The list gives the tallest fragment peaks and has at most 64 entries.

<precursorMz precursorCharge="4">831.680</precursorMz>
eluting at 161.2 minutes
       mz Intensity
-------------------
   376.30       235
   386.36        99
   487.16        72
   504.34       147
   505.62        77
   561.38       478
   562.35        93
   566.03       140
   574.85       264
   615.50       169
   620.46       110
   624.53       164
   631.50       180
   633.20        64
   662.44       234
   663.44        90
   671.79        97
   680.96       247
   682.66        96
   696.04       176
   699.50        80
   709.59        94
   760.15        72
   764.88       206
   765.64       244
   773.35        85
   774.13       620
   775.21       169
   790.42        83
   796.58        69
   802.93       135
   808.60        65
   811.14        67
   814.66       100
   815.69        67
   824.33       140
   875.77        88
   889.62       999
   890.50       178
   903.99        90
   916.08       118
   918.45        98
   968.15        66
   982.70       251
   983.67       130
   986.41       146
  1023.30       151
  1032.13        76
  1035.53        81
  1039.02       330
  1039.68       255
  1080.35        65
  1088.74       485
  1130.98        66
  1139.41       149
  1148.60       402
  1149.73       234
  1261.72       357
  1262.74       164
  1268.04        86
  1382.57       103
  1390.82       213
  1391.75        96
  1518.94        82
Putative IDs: {"(ac)-ATIEEIAHQIIEQQMGEIVTEQQTGQK(tmt)": "99%"}
Mods: acetylation on the N-terminus and a TMT 6/10/11-plex tag on K27
Intensity explained: 65%
Protein match: Nuclear receptor subfamily 2 group C member 1 (NR2C1, P13056)
Residues: 2-28
Taxon: Homo sapiens
Stretches of unproven order: A1-I6, A7-Q9, G16-E17, V19-T20, E21-Q22
Peak annotations:
b15++ 889.62
y12++ 774.13
y17++ or b19++ 1088.74
y3 561.38
y8 or b10 1148.60
b11 1261.72
b18++ 1039.02
b10++ or y8++ 574.85
b17++ 982.70
y10++ 680.96
y1 376.30
y4 662.44
b12 1390.82
b11++ 631.50
b12++ 696.04
y9++ 624.53
b11 isotope 1262.74
b20++ 1139.41
y2 504.34
b14++ 824.33
b24++ 1382.57
y6 or b16++ 918.45
b12 isotope 1391.75
y3 isotope 562.35
y4 isotope 663.44
y5 790.42
b13 1518.94
b9 1035.53
b6 699.50
y16++ 1032.13
b13++ 760.15

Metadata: The sample comes from Homo sapiens. Sample details: fraction: 2. Digestion protease: trypsin. Instrument = Orbitrap Fusion Lumos; fragmentation = CID. The fragment scans are low resolution (about ±0.5 m/z).